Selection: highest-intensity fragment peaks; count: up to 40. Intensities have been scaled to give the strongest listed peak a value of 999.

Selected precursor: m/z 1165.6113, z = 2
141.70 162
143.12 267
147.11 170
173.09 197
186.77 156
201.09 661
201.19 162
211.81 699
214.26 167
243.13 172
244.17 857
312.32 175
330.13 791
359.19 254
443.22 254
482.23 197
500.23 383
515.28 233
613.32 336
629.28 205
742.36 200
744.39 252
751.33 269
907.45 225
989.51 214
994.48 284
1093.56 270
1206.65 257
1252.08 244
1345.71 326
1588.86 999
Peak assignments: [(147.11, "y1 +K"), (244.17, "y2 +P"), (359.19, "y3 +D"), (515.28, "y5 +GV"), (744.39, "y8 +GTA"), (907.45, "y9 +Y"), (994.48, "y10 +S"), (1093.56, "y11 +V"), (1206.65, "y12 +I"), (1588.86, "y16"), (201.09, "b2 +AE"), (330.13, "b3 +E"), (500.23, "b5 +LG"), (613.32, "b6 +I"), (742.36, "b7 +E"), (482.23, "b5-H2O"), (173.09, "a2"), (243.13, "internal-EL")]
First choice: AEELGIEPLATIVSYGTAGVDPK
Conf.: secure
Next best: n/a
PTMs: none
Formula: C104H168N24O36
Mass error: +1.2 ppm
Bonds covered: 14 of 22
Source protein: Acetyl-CoA acetyltransferase (thlA, Q18AR0)
Observed mass: 2329.208 Da
Stretches of unproven order: A1-E2, L4-G5, P8-T11, G16-A18, G19-V20

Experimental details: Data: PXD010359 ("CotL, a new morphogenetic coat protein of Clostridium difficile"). The sample derives from Clostridioides difficile 630. Conditions of this sample: strain: 630; material: spores; extract: total spore proteins, urea 8 M. Digestion protease: trypsin. Spectra were recorded on Q Exactive HF using HCD fragmentation.